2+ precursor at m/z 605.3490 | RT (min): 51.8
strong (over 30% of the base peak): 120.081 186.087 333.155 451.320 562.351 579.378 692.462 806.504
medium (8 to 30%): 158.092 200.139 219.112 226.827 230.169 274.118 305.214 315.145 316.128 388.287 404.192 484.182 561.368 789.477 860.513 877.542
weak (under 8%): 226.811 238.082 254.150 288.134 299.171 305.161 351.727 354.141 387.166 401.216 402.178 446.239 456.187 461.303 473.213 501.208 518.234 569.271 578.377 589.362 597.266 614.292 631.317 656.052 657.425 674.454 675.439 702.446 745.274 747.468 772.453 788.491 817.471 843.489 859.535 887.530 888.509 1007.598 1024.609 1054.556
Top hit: NAFANLQK(tmtpro) - 99%
Mods: a TMTpro tag on K8 | Monoisotopic mass: 1208.6838 Da | Precursor mass error: -0.3 ppm | Intensity explained: 80% | Bond coverage: 6 of 7
Peak assignments:
451.32: y1 +K(tmtpro)
579.38: y2 +Q
692.46: y3 +L
806.50: y4 +N
877.54: y5 +A
1024.61: y6 +F
186.09: b2 +NA
333.16: b3 +F
404.19: b4 +A
518.23: b5 +N
631.32: b6 +L
561.37: y2-H2O
562.35: y2-NH3
674.45: y3-H2O
675.44: y3-NH3
788.49: y4-H2O
789.48: y4-NH3
860.51: y5-NH3
315.15: b3-H2O
316.13: b3-NH3
387.17: b4-NH3
501.21: b5-NH3
614.29: b6-NH3
158.09: a2
305.16: a3
219.11: internal AF
299.17: internal ANL
446.24: internal FANL
120.08: Imm-F
305.21: intact tag

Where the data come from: The peptides come from proteins digested with trypsin. Acquisition was done on Orbitrap Fusion Lumos.